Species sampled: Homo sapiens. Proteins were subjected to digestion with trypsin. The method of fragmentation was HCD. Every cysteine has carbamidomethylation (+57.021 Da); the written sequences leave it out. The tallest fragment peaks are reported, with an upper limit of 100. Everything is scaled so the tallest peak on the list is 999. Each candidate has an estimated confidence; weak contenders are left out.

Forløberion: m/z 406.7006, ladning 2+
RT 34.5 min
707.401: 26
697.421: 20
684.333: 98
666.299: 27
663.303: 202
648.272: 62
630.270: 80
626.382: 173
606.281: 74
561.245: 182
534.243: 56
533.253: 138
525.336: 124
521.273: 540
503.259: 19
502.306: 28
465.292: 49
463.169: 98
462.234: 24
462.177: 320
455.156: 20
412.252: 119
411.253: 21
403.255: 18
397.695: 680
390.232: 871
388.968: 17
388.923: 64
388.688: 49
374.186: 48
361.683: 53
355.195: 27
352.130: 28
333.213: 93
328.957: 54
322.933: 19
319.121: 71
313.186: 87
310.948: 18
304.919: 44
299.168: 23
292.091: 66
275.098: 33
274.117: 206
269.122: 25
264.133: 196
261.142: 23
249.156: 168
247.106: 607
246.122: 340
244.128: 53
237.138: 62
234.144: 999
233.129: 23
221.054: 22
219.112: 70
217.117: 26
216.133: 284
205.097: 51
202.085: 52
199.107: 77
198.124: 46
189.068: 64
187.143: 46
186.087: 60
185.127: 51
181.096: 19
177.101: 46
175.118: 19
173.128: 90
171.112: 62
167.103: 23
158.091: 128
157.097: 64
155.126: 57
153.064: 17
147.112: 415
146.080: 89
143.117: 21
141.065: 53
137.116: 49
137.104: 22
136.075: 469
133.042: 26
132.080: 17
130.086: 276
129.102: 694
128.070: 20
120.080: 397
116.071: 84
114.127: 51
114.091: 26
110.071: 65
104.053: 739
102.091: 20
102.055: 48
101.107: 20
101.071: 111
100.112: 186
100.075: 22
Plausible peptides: {"QYMGVSK": 0.99}
PTMs: none | Monoisotopic mass: 811.3898 Da | Species: Homo sapiens
Peak assignments:
234.144  y2
390.232  y4
104.053  M immonium
129.102  y1-H2O
397.695  p-H2O(2+)
521.273  y5
136.075  Y immonium
147.112  y1
462.177  b4-H2O
216.133  y2-H2O
130.086  y1-NH3
274.117  b2-H2O
264.133  a2
561.245  b5-H2O
101.071  a1
463.169  b4-NH3
684.333  y6
333.213  y3
157.097  GV internal
189.068  MG internal
648.272  b6-H2O
244.128  GVS internal
275.098  b2-NH3
352.130  YMG internal
217.117  y2-NH3
261.142  y5(2+)
101.107  K immonium
503.259  y5-H2O